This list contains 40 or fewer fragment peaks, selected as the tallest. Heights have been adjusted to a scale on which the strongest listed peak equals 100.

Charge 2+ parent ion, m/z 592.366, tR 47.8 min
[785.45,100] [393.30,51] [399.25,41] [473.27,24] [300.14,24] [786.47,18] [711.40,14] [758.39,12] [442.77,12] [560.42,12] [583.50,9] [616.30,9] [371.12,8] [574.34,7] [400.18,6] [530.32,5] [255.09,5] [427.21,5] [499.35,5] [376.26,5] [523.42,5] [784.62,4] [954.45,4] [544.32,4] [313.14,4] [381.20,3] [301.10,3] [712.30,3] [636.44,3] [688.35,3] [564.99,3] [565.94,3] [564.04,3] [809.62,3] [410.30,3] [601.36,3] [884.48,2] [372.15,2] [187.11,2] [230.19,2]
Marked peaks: y1+ 376.26, y2+ 473.27, y3+ 544.32, y4+ 601.36, y5+ 688.35, y6+ 785.45, y6++ 393.30, y7+ 884.48, y7++ 442.77, y8++ 499.35, b2+ 187.11, b3+ 300.14, b4+ 399.25, b8+ 711.40, b4-H2O+ 381.20, p-H2O++ 583.50, b4+ M+1 400.18, b8+ M+1 712.30, y6+ M+1 786.47
Call: SVIVPSGAPK[+229.1629] - high, 99%
PTMs: a TMT 6/10/11-plex tag on K10 | Calculated monoisotopic mass: 1182.7175 Da | Share of listed intensity explained: 76% | Backbone bonds with an ion: 8 of 9 | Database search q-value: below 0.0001 | Protein's organism: Homo sapiens | Measured neutral mass: 1182.717 Da

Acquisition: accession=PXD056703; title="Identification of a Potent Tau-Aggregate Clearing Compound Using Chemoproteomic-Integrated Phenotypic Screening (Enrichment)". The biological source of the sample is Homo sapiens. Sample conditions: strain: SH-SY5Y; material: cell lysate; extract: streptavidin enrichment of probe-labelled proteins. Peptides were produced with trypsin as the protease. Fragmentation by CID; spectra measured on Orbitrap Fusion Lumos. Fragment tolerance: 0.5 m/z.